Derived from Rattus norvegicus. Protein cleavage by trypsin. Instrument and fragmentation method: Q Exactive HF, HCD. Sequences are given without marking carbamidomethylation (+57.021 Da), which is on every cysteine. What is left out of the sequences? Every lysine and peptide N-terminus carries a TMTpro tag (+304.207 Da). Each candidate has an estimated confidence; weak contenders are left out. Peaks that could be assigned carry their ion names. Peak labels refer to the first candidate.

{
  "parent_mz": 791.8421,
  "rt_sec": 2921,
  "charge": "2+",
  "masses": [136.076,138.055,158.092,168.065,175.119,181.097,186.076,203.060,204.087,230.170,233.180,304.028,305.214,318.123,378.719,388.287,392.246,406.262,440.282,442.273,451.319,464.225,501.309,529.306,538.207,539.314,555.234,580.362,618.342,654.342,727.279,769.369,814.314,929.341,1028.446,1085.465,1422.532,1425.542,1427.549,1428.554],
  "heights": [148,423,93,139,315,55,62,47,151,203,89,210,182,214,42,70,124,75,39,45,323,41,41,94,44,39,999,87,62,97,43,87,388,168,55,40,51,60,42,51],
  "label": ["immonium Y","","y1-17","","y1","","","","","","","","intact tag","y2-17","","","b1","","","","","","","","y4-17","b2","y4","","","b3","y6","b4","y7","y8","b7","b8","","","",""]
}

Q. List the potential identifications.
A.
#1 SFDDSGN[+0.9840]GYCR	near certain, 99%